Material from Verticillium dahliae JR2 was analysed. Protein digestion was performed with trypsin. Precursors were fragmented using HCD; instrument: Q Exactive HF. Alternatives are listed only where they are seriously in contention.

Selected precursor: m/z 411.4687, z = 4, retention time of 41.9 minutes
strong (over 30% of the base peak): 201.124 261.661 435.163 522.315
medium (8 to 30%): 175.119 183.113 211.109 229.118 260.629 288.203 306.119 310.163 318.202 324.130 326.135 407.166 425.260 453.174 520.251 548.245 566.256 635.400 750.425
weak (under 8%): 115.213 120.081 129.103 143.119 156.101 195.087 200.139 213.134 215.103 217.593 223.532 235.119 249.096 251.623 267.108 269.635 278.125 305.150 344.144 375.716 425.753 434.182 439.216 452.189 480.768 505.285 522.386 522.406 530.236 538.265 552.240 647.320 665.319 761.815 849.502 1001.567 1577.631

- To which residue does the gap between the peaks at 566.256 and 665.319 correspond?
  The two peaks differ by 99.063; this matches valine (V), residue mass 99.068.

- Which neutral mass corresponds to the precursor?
  Take the m/z, subtract 1.00728, multiply what remains by 4, and you get 1641.846 Da.

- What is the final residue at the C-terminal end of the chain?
  Arginine, symbol R.

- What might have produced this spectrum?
  EGHEIVEVDLPHLR (high)

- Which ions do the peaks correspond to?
  * 175.119 = y1
* 288.203 = y2
* 425.260 = y3
* 213.134 = y3(2+)
* 522.315 = y4
* 261.661 = y4(2+)
* 635.400 = y5
* 318.202 = y5(2+)
* 750.425 = y6
* 375.716 = y6(2+)
* 849.502 = y7
* 324.130 = b3
* 453.174 = b4
* 566.256 = b5
* 665.319 = b6
* 480.768 = y8-18(2+)
* 306.119 = b3-18
* 435.163 = b4-18
* 548.245 = b5-18
* 647.320 = b6-18
* 538.265 = a5
* 195.087 = int GH
* 201.124 = int VE-28
* 211.109 = int VE-18
* 215.103 = int VD
* 229.118 = int VE
* 235.119 = int PH
* 249.096 = int HE-18
* 267.108 = int HE
* 326.135 = int EVD-18
* 344.144 = int EVD

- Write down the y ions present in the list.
  y1, y2, y3, y4, y5, y6 and y7.